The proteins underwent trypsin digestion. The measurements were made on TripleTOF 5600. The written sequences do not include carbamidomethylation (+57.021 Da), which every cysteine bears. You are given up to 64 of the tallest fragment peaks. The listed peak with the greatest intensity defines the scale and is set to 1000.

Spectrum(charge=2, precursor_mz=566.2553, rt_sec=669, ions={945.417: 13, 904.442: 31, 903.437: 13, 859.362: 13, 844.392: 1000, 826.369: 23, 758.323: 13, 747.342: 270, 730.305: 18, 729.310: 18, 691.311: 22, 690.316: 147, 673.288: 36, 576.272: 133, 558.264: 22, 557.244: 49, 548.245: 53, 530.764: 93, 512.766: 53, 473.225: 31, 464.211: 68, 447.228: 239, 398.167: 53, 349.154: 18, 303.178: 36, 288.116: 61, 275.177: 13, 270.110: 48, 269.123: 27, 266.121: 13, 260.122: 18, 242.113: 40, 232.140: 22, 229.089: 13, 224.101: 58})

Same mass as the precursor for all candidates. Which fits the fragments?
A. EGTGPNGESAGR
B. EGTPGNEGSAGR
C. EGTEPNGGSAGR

B fits best. Ion types: b and y; matched: 7 for A, 9 for B and 6 for C.

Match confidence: high, 99%
Peak identities:
- 232.14: y2+
- 303.18: y3+
- 447.23: y5+
- 576.27: y6+
- 690.32: y7+
- 747.34: y8+
- 844.39: y9+
- 473.23: y10++
- 288.12: b3+
- 558.26: y6-H2O+
- 673.29: y7-NH3+
- 730.31: y8-NH3+
- 826.37: y9-H2O+
- 464.21: y10-H2O++
- 270.11: b3-H2O+
- 260.12: a3+
- 557.24: p-H2O++
- 269.12: int(PGN)
- 398.17: int(PGNE)